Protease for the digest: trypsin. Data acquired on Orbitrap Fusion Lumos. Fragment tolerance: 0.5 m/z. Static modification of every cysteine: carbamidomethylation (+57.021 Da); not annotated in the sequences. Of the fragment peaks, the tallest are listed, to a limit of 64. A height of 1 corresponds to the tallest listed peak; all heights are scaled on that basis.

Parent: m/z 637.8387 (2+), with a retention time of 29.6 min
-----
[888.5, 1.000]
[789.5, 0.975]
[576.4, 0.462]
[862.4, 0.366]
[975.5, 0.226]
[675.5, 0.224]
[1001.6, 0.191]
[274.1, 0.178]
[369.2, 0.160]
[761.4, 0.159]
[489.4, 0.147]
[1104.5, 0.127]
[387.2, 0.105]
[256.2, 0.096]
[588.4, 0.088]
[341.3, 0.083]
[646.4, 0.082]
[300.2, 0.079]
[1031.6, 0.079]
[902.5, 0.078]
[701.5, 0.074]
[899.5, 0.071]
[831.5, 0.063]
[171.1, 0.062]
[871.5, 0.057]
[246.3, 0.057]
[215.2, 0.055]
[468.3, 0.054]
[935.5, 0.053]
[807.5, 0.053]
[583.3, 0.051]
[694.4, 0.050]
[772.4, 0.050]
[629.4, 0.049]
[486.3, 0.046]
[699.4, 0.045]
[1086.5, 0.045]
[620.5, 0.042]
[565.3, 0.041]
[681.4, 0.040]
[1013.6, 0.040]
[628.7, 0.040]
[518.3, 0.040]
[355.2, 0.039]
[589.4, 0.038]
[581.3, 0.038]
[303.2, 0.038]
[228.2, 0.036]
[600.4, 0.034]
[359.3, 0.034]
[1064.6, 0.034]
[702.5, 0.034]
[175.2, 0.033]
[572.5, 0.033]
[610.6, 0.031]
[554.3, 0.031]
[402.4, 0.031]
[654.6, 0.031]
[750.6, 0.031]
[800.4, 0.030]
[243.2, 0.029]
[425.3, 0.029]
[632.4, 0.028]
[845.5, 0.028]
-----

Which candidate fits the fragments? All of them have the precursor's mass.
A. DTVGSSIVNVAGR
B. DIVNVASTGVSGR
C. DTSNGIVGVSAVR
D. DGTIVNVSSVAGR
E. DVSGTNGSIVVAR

D, sequence DGTIVNVSSVAGR. Matched b and y ions by option: 4 for A, 4 for B, 6 for C, 14 for D and 6 for E.

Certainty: near certain
Fragment assignments:
175.2  y(1)
215.2  y(2)-NH3
246.3  a(3)
256.2  b(3)-H2O
274.1  b(3)
303.2  y(3)
359.3  a(4)
369.2  b(4)-H2O
387.2  b(4)
402.4  y(4)
468.3  b(5)-H2O
486.3  b(5)
489.4  y(5)
576.4  y(6)
583.3  b(6)-NH3
600.4  b(6)
675.5  y(7)
681.4  b(7)-H2O
699.4  b(7)
772.4  y(8)-NH3
789.5  y(8)
845.5  a(9)
871.5  y(9)-NH3
888.5  y(9)
1001.6  y(10)